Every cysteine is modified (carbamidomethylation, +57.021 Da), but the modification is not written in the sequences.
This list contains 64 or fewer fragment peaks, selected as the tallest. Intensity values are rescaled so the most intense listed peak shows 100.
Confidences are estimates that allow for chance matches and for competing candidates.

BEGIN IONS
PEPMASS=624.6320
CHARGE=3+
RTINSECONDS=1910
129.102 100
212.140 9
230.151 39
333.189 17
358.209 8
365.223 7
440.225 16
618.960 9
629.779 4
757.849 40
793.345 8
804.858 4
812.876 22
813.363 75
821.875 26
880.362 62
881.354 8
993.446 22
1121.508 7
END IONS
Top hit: TKQGQAHQISSEEDASR (very high)
Elemental formula: C74H122N26O31
Monoisotopic mass: 1870.8769 Da
Precursor mass error: -1.5 ppm
Share of listed intensity explained: 75%
Bonds covered: 8 of 16
Observed mass: 1870.874 Da
Order not fixed by the main ion series: T1-K2, G4-A6, S11-D14, A15-R17
Fragment annotation: {"212.140": "b2-18", "230.151": "b2", "333.189": "y3", "358.209": "b3", "440.225": "b8^2", "618.960": "precursor-17^3", "629.779": "y11^2", "757.849": "y14^2", "793.345": "y7", "812.876": "y15-18^2", "813.363": "y15-17^2", "821.875": "y15^2", "880.362": "y8", "993.446": "y9", "1121.508": "y10"}

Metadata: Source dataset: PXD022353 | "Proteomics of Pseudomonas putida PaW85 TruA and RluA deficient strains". The specimen is from Pseudomonas putida KT2440. Recorded for this sample: strain: PaW85 (KT2440 isogenic); material: whole cells; genotype: rluA deletion; medium: M9 glucose + casamino acids; time: mid-log phase. The proteins were cleaved with trypsin. For these measurements the instrument was LTQ Orbitrap XL.